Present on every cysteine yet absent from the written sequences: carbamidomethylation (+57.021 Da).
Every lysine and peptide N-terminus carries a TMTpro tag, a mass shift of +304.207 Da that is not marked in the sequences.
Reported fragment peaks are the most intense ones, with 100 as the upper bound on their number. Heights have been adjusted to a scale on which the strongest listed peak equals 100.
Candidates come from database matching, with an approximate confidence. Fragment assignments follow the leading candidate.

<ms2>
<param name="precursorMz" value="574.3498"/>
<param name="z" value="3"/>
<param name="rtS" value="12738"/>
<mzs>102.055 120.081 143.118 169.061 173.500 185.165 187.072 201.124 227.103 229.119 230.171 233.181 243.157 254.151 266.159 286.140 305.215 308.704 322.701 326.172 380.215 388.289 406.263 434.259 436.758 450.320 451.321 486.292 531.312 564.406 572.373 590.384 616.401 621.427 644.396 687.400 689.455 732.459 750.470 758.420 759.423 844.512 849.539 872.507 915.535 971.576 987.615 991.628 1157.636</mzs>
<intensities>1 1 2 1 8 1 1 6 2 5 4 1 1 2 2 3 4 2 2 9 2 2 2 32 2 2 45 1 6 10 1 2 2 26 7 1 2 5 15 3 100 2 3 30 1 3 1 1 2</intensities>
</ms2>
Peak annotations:
451.321 → y1
564.406 → y2
621.427 → y3
750.470 → y4
849.539 → y5
434.259 → b1
531.312 → b2
644.396 → b3
759.423 → b4
872.507 → b5
971.576 → b6
1157.636 → b8
732.459 → y4-18
406.263 → a1
616.401 → a3
844.512 → a5
169.061 → internal EG-18
187.072 → internal EG
201.124 → internal ID-28
229.119 → internal ID
286.140 → internal VEG
326.172 → internal PID
102.055 → immonium E
305.215 → tag ion
Leading candidate: EPIDIVEGIK
Confidence: 99%
Modified residues: only the fixed ones
Elemental formula: C66[13C]14H135N13[15N]4O23
Error: +0.5 ppm
Backbone bonds with an ion: 9 of 9
Source protein: Succinate--CoA ligase [ADP-forming] subunit beta, mitochondrial (Sucla2, Q9Z2I9)
Residues: 206-215
Neutral mass: 1720.028 Da

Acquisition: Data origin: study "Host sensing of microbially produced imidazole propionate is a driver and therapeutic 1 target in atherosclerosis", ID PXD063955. This one is from Mus musculus. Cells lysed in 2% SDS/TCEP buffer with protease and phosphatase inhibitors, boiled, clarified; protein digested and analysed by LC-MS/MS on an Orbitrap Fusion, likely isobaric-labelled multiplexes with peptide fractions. The digest was prepared with trypsin. The spectra come from Orbitrap Fusion, and fragmentation was by HCD.